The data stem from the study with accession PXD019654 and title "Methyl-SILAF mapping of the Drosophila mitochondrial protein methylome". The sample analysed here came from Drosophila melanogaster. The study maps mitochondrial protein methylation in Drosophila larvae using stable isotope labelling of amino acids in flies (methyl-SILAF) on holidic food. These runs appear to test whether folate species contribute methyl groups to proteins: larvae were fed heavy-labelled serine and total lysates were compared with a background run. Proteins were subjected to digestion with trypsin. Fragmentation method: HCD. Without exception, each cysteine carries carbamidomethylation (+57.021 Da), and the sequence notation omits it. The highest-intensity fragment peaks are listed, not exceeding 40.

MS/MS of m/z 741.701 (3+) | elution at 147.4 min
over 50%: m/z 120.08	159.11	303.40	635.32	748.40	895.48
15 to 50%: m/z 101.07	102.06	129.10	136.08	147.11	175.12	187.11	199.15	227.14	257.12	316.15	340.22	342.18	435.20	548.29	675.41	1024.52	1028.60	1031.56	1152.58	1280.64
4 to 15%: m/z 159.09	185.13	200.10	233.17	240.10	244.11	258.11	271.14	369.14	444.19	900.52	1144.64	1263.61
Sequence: SVEAGWEALQQEFISLMER
Posterior probability: 99%
Formula: C98H151N25O32S
Matched intensity: 68%
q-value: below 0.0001
Observed mass: 2222.081 Da
Order not shown by the fragments: S1-V2, A4-L9, M17-E18
Assigned peaks:
635.32 → y5
159.11 → a2
895.48 → y7
120.08 → imm(F)
748.40 → y6
187.11 → b2
1024.52 → y8
1152.58 → y9
175.12 → y1
101.07 → imm(Q)
1280.64 → y10
316.15 → b3
548.29 → y4
102.06 → imm(E)
435.20 → y3
257.12 → internal QQ
444.19 → internal EAGW
159.09 → imm(W)
244.11 → internal GW
1263.61 → y10-NH3
240.10 → internal QE-H2O
258.11 → internal QE
185.13 → internal AL